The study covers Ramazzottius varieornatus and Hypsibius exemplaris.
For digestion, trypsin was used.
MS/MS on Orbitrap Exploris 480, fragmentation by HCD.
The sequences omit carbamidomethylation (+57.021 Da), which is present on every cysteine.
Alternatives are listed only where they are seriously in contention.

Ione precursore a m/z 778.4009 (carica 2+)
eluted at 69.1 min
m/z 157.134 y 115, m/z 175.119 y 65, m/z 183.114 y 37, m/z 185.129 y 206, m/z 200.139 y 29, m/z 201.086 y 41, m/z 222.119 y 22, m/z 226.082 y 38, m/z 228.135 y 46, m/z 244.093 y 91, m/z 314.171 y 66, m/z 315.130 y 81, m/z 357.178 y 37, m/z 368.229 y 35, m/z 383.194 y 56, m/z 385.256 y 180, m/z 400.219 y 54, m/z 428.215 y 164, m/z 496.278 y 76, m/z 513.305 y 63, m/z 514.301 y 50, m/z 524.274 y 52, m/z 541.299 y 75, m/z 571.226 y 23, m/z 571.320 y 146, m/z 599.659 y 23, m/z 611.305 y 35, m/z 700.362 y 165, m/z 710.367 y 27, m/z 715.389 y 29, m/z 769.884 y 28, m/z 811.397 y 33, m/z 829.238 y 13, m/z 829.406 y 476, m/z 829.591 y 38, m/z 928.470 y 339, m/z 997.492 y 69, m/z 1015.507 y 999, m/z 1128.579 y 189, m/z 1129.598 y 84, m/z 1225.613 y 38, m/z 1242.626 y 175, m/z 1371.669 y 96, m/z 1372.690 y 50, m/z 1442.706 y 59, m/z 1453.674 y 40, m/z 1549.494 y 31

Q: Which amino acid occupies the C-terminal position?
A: Arginine, symbol R.

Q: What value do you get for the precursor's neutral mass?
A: In daltons, 1554.787, from (m/z − 1.00728) × 2.

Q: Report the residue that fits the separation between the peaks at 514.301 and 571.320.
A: The distance between the peaks is 57.019, which fits the residue mass of glycine (G), 57.021.

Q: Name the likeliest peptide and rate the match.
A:
  LAENLSVEEGEPLR | 0.99

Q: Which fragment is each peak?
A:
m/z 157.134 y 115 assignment a2, m/z 175.119 y 65 assignment y1, m/z 183.114 y 37 assignment none, m/z 185.129 y 206 assignment b2, m/z 200.139 y 29 assignment int. NL-CO, m/z 201.086 y 41 assignment int. AE, m/z 222.119 y 22 assignment none, m/z 226.082 y 38 assignment int. EN-H2O, m/z 228.135 y 46 assignment int. NL, m/z 244.093 y 91 assignment int. EN, m/z 314.171 y 66 assignment b3, m/z 315.130 y 81 assignment int. AEN, m/z 357.178 y 37 assignment int. ENL, m/z 368.229 y 35 assignment y3-NH3, m/z 383.194 y 56 assignment none, m/z 385.256 y 180 assignment y3, m/z 400.219 y 54 assignment a4, m/z 428.215 y 164 assignment b4, m/z 496.278 y 76 assignment none, m/z 513.305 y 63 assignment a5, m/z 514.301 y 50 assignment y4, m/z 524.274 y 52 assignment b5-NH3, m/z 541.299 y 75 assignment b5, m/z 571.226 y 23 assignment none, m/z 571.320 y 146 assignment y5, m/z 599.659 y 23 assignment none, m/z 611.305 y 35 assignment b6-NH3, m/z 700.362 y 165 assignment y6, m/z 710.367 y 27 assignment b7-NH3, m/z 715.389 y 29 assignment none, m/z 769.884 y 28 assignment precursor-NH3^2, m/z 811.397 y 33 assignment y7-H2O, m/z 829.238 y 13 assignment none, m/z 829.406 y 476 assignment y7, m/z 829.591 y 38 assignment none, m/z 928.470 y 339 assignment y8, m/z 997.492 y 69 assignment y9-H2O, m/z 1015.507 y 999 assignment y9, m/z 1128.579 y 189 assignment none, m/z 1129.598 y 84 assignment none, m/z 1225.613 y 38 assignment y11-NH3, m/z 1242.626 y 175 assignment y11, m/z 1371.669 y 96 assignment y12, m/z 1372.690 y 50 assignment none, m/z 1442.706 y 59 assignment y13, m/z 1453.674 y 40 assignment none, m/z 1549.494 y 31 assignment none

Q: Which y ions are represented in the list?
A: y1, y3, y4, y5, y6, y7, y8, y9, y11, y12 and y13.

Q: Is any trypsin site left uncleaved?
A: None were missed.

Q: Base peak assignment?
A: That's y9 at m/z 1015.507, in other words the last 9 residues (SVEEGEPLR), charge 1+.

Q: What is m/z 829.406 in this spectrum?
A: The annotation at m/z 829.406 is y7, which stands for the last 7 residues (EEGEPLR), charge 1+.